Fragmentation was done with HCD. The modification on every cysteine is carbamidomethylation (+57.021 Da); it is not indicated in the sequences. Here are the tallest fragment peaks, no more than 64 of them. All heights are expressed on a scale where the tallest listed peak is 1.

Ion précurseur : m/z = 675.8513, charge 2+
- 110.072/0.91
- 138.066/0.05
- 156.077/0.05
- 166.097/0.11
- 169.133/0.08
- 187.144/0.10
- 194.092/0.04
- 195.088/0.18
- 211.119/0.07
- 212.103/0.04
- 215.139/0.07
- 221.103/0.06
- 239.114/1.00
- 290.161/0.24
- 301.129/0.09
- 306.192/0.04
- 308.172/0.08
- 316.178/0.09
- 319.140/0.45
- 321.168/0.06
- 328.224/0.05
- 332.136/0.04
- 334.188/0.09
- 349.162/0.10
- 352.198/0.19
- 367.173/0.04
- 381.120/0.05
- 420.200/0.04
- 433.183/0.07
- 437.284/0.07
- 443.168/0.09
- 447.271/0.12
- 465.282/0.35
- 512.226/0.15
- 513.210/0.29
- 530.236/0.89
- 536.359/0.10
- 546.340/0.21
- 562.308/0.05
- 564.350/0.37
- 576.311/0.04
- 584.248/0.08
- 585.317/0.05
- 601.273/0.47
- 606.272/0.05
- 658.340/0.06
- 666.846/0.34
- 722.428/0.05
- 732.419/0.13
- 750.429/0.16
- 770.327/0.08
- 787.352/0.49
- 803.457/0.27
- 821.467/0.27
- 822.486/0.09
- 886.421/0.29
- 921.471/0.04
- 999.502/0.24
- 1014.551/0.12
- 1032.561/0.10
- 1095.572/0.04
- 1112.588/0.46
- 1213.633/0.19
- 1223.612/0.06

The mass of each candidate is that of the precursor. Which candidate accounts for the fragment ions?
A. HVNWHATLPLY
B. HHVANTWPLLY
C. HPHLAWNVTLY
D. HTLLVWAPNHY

Choice D, HTLLVWAPNHY. Matched b and y ions per candidate: 2 for A, 2 for B, 2 for C and 17 for D.

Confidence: 99%
Fragment matches: y2 319.14, y3 433.18, y4 530.24, y5 601.27, y6 787.35, y7 886.42, y8 999.50, y9 1112.59, y10 1213.63, b2 239.11, b3 352.20, b4 465.28, b5 564.35, b6 750.43, b7 821.47, b9 1032.56, b10^2+ 585.32, y2-18 301.13, y4-18 512.23, y4-17 513.21, y5-17 584.25, y6-17 770.33, b2-18 221.10, b3-18 334.19, b4-18 447.27, b5-18 546.34, b6-18 732.42, b7-18 803.46, b9-18 1014.55, b10-18^2+ 576.31, a2 211.12, a4 437.28, a5 536.36, parent-18^2+ 666.85, internal-TL-28 187.14, internal-PN 212.10, internal-TL 215.14, internal-TLL 328.22, internal-PNH 349.16, internal-APNH 420.20, Imm-H 110.07